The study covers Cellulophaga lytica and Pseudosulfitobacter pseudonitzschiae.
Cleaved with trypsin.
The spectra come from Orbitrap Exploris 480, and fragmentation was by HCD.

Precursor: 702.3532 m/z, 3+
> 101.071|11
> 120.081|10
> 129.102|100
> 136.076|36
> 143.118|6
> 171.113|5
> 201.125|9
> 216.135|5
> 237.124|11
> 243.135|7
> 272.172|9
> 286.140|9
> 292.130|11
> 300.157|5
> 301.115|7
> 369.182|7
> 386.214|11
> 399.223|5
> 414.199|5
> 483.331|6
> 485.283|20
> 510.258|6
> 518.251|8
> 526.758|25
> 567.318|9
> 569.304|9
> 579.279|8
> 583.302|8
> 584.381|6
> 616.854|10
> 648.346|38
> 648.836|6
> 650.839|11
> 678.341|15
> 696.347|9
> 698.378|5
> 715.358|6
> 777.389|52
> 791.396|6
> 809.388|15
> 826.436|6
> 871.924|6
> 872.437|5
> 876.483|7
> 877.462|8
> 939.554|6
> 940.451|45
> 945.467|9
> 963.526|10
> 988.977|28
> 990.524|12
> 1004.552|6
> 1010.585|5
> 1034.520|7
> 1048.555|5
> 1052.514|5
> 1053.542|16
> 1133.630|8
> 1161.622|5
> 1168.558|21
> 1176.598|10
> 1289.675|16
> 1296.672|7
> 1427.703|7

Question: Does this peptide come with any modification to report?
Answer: No, there is none to report.

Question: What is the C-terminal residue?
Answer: Arginine, R.

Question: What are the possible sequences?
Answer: KSFSEVMKDLYEYVNPR
Estimated confidence: firm
Could also be: -

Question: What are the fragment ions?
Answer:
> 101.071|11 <?>
> 120.081|10 <Imm-F>
> 129.102|100 <?>
> 136.076|36 <Imm-Y>
> 143.118|6 <?>
> 171.113|5 <?>
> 201.125|9 <?>
> 216.135|5 <b2+>
> 237.124|11 <?>
> 243.135|7 <?>
> 272.172|9 <y2+>
> 286.140|9 <?>
> 292.130|11 <?>
> 300.157|5 <?>
> 301.115|7 <?>
> 369.182|7 <y3-NH3+>
> 386.214|11 <y3+>
> 399.223|5 <?>
> 414.199|5 <?>
> 483.331|6 <?>
> 485.283|20 <y4+>
> 510.258|6 <?>
> 518.251|8 <b9-NH3++>
> 526.758|25 <b9++>
> 567.318|9 <?>
> 569.304|9 <?>
> 579.279|8 <b5+>
> 583.302|8 <b10++>
> 584.381|6 <?>
> 616.854|10 <?>
> 648.346|38 <y5+>
> 648.836|6 <y10++>
> 650.839|11 <?>
> 678.341|15 <b6+>
> 696.347|9 <p-H2O+++>
> 698.378|5 <?>
> 715.358|6 <?>
> 777.389|52 <y6+>
> 791.396|6 <?>
> 809.388|15 <b7+>
> 826.436|6 <?>
> 871.924|6 <y14++>
> 872.437|5 <?>
> 876.483|7 <?>
> 877.462|8 <?>
> 939.554|6 <?>
> 940.451|45 <y7+>
> 945.467|9 <y15++>
> 963.526|10 <?>
> 988.977|28 <y16++>
> 990.524|12 <?>
> 1004.552|6 <?>
> 1010.585|5 <?>
> 1034.520|7 <?>
> 1048.555|5 <?>
> 1052.514|5 <b9+>
> 1053.542|16 <y8+>
> 1133.630|8 <?>
> 1161.622|5 <?>
> 1168.558|21 <y9+>
> 1176.598|10 <?>
> 1289.675|16 <?>
> 1296.672|7 <y10+>
> 1427.703|7 <y11+>

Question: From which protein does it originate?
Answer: Ribonucleoside-diphosphate reductase (Celly_1670, F0RAT8, Cellulophaga lytica), residues 91 to 107.

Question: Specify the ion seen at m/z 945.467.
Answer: m/z 945.467, ion y15++, the last 15 residues (FSEVMKDLYEYVNPR), charge 2+.

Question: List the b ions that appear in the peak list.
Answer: b2, b5, b6, b7, b9 and b10.